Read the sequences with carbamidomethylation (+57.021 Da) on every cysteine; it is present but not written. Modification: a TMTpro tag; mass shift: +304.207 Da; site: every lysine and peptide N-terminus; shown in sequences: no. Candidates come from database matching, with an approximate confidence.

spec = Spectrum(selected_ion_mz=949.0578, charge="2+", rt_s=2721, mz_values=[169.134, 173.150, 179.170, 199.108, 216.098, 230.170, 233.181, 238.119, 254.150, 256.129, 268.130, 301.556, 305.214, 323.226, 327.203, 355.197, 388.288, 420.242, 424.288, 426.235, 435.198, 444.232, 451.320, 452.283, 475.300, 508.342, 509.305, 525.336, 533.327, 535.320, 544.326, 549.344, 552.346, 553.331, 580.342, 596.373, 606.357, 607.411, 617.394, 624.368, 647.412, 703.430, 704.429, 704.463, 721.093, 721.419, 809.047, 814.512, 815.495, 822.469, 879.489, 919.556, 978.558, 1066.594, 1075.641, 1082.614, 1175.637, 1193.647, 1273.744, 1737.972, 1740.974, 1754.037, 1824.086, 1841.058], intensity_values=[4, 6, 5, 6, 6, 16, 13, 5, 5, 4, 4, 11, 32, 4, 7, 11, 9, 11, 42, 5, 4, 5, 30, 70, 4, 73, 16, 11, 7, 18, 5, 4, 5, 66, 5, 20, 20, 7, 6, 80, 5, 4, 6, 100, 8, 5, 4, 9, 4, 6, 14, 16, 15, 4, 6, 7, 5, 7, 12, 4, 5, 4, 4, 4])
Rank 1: FTAPTGVSQPVGK
Assignment confidence: 99%
Mods: only the fixed ones
Theoretical neutral mass: 1896.0966 Da
Precursor error: +2.3 ppm
Bond coverage: 11 of 12
Source protein: Transmembrane protein 237 (Tmem237, A0ABK0L348)
Protein positions: 167-179
Protein's organism: Rattus norvegicus
Observed mass: 1896.101 Da
Matched peaks: int. PT 199.108, int. SQ 216.098, int. PTG-H2O 238.119, int. PVG 254.150, int. PTG 256.129, cleaved tag 305.214, int. PTGV 355.197, a1 424.288, y1 451.320, b1 452.283, y2 508.342, a2 525.336, b2-H2O 535.320, b2 553.331, y9-NH3 2+ 580.342, a3 596.373, b3-H2O 606.357, y3 607.411, b3 624.368, y4 704.463, b4 721.419, y5-NH3 815.495, b5 822.469, b6 879.489, y6 919.556, b7 978.558, y8 1075.641, b9-H2O 1175.637, b9 1193.647, y10 1273.744

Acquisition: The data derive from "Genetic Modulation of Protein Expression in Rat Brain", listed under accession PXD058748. Source species: Rattus norvegicus. Sample conditions: material: whole brain. The enzyme used for digestion was trypsin. Recorded with HCD fragmentation (instrument: Orbitrap Fusion).